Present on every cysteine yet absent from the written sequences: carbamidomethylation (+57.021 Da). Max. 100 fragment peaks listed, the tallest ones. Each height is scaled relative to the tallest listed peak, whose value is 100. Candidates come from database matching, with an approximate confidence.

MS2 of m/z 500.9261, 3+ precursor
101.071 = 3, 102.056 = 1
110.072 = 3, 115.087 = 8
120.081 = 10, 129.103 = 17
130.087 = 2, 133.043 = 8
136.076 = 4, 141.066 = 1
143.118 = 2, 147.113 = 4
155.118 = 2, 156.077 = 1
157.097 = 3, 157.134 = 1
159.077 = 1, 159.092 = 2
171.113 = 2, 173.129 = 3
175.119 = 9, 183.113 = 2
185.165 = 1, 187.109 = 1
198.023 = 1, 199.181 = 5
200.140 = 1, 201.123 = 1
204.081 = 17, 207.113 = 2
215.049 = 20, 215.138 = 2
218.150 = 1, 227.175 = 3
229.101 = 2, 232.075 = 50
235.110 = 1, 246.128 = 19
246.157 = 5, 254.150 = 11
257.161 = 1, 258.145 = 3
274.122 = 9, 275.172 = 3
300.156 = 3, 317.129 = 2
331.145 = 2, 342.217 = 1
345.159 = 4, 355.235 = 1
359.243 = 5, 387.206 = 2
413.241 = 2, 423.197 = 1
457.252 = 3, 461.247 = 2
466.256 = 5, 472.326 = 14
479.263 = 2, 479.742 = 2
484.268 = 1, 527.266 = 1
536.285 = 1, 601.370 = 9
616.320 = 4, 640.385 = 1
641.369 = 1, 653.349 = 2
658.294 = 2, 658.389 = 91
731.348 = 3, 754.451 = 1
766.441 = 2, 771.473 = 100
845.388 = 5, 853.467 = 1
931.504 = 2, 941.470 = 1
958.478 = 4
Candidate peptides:
#1 GVCLILNN[Deamidated]HNFAK (moderate, 80%)
#2 GVCLILN[Deamidated]NHNFAK (very low, 5%)
Observed mass: 1499.756 Da
Ions assigned under the best match: [(110.072, "H immonium"), (120.081, "F immonium"), (129.103, "a2"), (130.087, "y1-17"), (133.043, "C(cam) immonium"), (147.113, "y1"), (157.097, "b2"), (183.113, "y3(2+)"), (200.140, "y2-18"), (201.123, "y2-17"), (218.150, "y2"), (317.129, "b3"), (423.197, "y7(2+)"), (479.263, "y4"), (479.742, "y8(2+)"), (536.285, "y9(2+)"), (616.320, "y5"), (731.348, "y6"), (845.388, "y7"), (958.478, "y8")]

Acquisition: Sample details: organism: Gallus gallus; fraction: high-pH fraction 7. Digest: trypsin. How were the spectra acquired? On Q Exactive, using HCD.